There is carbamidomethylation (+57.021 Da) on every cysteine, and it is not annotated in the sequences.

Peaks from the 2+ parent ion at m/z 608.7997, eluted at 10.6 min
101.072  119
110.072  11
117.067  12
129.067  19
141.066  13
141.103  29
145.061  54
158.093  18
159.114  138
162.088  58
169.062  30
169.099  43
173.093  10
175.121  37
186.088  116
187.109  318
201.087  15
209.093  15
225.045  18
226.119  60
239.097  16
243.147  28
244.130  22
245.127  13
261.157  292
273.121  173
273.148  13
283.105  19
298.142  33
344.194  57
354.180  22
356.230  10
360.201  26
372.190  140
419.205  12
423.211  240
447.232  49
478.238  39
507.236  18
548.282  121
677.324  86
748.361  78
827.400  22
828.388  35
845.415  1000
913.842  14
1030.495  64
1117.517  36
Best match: VSGQPAETSGQR, probability 99%
Elemental formula: C48H81N17O20; Monoisotopic mass: 1215.5844 Da; Cleavages seen: 9 of 11; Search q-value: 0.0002
Peaks accounted for:
- 101.072: imm(Q)
- 117.067: internal-SG-CO
- 145.061: internal-SG
- 158.093: y1-NH3+
- 159.114: a2+
- 169.099: b2-H2O+
- 173.093: internal-AE-CO
- 175.121: y1+
- 186.088: internal-GQ
- 187.109: b2+
- 201.087: internal-AE
- 226.119: b3-H2O+
- 244.130: b3+
- 273.121: internal-SGQ
- 298.142: internal-PAE
- 344.194: a4+
- 354.180: b4-H2O+
- 360.201: y3+
- 372.190: b4+
- 423.211: y8++
- 447.232: y4+
- 478.238: y9-H2O++
- 507.236: y10-NH3++
- 548.282: y5+
- 677.324: y6+
- 748.361: y7+
- 827.400: y8-H2O+
- 828.388: y8-NH3+
- 845.415: y8+
- 1030.495: y10+

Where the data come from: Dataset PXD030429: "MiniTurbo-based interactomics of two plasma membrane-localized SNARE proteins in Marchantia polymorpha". The specimen is from Marchantia polymorpha. Proteins were subjected to digestion with trypsin. Acquisition: HCD on Q Exactive.